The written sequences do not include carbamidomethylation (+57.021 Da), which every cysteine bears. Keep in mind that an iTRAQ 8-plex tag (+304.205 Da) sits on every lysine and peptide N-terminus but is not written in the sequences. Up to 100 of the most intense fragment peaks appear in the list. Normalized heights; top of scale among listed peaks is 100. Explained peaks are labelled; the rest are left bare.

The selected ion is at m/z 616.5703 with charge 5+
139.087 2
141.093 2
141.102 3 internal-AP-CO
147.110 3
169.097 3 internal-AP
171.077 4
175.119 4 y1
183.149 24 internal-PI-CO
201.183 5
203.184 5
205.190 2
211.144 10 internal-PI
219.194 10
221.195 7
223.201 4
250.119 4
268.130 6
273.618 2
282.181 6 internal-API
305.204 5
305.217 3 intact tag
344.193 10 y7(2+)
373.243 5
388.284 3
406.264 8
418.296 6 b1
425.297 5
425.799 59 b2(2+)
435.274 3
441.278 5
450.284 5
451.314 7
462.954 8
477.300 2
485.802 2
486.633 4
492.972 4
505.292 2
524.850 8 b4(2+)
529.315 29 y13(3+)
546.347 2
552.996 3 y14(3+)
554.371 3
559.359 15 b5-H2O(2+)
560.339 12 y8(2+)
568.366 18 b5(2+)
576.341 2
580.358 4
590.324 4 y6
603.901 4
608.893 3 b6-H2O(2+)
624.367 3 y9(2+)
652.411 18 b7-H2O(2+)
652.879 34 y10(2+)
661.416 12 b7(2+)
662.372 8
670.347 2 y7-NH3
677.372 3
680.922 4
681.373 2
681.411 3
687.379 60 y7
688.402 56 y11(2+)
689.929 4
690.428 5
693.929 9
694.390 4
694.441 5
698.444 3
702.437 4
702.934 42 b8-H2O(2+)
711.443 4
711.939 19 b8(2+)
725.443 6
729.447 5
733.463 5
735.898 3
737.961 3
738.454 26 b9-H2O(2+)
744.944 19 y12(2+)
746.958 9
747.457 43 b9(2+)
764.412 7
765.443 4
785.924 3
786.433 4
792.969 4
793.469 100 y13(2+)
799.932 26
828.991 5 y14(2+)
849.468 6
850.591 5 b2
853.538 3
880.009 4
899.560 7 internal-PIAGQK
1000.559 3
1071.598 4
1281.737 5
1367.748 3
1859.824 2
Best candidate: LKPTSVSTAPIAGQKPGTSGLR
Est. probability: 0.99
Could also be: nothing close
Mods: only the fixed ones | Error: -5.8 ppm | Bond coverage: 15 of 21 | Order taken from the database: P3-T4, V6-S7, G17-L21

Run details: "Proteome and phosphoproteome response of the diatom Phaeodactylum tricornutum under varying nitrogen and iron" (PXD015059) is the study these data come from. Species: Phaeodactylum tricornutum. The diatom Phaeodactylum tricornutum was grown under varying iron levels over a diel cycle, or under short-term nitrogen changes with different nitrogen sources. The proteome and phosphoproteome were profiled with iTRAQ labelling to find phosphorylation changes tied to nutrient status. Experimental condition: material: cells; fraction: fraction 1. Mass spectrometer used: LTQ Orbitrap Velos.